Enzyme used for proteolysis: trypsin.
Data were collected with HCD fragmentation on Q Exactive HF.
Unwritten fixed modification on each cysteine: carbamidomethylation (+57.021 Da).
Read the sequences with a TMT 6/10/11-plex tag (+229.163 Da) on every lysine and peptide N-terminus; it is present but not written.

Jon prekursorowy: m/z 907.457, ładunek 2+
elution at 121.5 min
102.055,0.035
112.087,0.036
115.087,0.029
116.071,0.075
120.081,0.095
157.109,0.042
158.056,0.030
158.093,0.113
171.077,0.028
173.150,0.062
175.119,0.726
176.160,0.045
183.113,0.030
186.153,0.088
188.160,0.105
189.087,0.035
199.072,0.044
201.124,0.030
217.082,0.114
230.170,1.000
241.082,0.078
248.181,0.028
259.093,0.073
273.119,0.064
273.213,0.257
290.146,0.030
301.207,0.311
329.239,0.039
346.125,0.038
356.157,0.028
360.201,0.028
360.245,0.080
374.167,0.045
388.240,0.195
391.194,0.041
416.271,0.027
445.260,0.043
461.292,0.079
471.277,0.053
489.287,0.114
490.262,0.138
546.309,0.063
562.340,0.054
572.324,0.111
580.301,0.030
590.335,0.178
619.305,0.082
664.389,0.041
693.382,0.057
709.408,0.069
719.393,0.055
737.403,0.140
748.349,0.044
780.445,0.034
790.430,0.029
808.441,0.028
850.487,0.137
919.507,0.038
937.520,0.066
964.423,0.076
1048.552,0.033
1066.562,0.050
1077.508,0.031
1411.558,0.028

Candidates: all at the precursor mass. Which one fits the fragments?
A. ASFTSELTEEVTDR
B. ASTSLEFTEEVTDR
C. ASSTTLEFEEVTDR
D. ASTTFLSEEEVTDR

D, i.e. ASTTFLSEEEVTDR.

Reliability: confident, 99%
Ions assigned:
| m/z | ion |
|---|---|
| 175.119 | y1 |
| 290.146 | y2 |
| 391.194 | y3 |
| 490.262 | y4 |
| 619.305 | y5 |
| 748.349 | y6 |
| 964.423 | y8 |
| 1077.508 | y9 |
| 301.207 | b1 |
| 388.240 | b2 |
| 489.287 | b3 |
| 590.335 | b4 |
| 737.403 | b5 |
| 850.487 | b6 |
| 937.520 | b7 |
| 1066.562 | b8 |
| 157.109 | y1-18 |
| 158.093 | y1-17 |
| 273.119 | y2-17 |
| 374.167 | y3-17 |
| 471.277 | b3-18 |
| 572.324 | b4-18 |
| 719.393 | b5-18 |
| 919.507 | b7-18 |
| 1048.552 | b8-18 |
| 273.213 | a1 |
| 360.245 | a2 |
| 461.292 | a3 |
| 562.340 | a4 |
| 709.408 | a5 |
| 171.077 | internal ST-18 |
| 183.113 | internal LS-18 |
| 189.087 | internal ST |
| 199.072 | internal SE-18 |
| 201.124 | internal LS |
| 217.082 | internal SE |
| 241.082 | internal EE-18 |
| 259.093 | internal EE |
| 346.125 | internal SEE |
| 102.055 | immonium E |
| 112.087 | immonium R-17 |
| 120.081 | immonium F |
| 230.170 | cleaved tag |